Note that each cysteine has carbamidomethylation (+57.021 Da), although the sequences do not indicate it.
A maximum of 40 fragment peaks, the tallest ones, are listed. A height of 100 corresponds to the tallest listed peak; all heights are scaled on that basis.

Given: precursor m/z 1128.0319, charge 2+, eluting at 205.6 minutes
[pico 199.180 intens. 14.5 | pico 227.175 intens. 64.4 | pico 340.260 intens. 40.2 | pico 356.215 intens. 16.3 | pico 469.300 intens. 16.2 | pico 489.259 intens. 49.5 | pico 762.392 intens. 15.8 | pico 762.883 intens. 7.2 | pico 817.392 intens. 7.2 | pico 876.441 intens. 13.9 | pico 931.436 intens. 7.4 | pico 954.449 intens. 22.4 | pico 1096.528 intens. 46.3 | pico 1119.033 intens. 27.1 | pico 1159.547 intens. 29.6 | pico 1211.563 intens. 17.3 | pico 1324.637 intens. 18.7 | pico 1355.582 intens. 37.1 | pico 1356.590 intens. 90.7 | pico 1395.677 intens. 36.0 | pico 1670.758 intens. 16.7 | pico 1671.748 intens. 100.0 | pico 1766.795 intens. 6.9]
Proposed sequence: STAEDIDKALDAAHAAADAWGR
Confidence in the match: high, 90%
Other contenders: -
Formula: C95H147N29O35
Calculated mass: 2254.0614 Da
Mass error: -5.4 ppm
Matched intensity: 42%
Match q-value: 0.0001
From protein: Aldehyde dehydrogenase (aldB-I, Q88QE9)
Measured neutral mass: 2254.049 Da
Residues the ladder does not order: S1-D5, I6-D7, A15-D18, A19-R22
Assignments: 489.259 -> y4, 1096.528 -> y11, 1395.677 -> y14, 1159.547 -> b11, 1119.033 -> precursor-H2O++, 954.449 -> y9, 1324.637 -> y13, 1211.563 -> y12, 762.392 -> y15++, 876.441 -> y17++, 931.436 -> b9, 817.392 -> y8, 1766.795 -> b18

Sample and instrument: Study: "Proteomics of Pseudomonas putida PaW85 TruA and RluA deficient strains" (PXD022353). The analysed material came from Pseudomonas putida KT2440. Sample details: strain: PaW85 (KT2440 isogenic); material: whole cells; genotype: rluA deletion; medium: M9 glucose + casamino acids; time: mid-log phase. Enzyme used for proteolysis: trypsin. The peptides were measured on LTQ Orbitrap XL.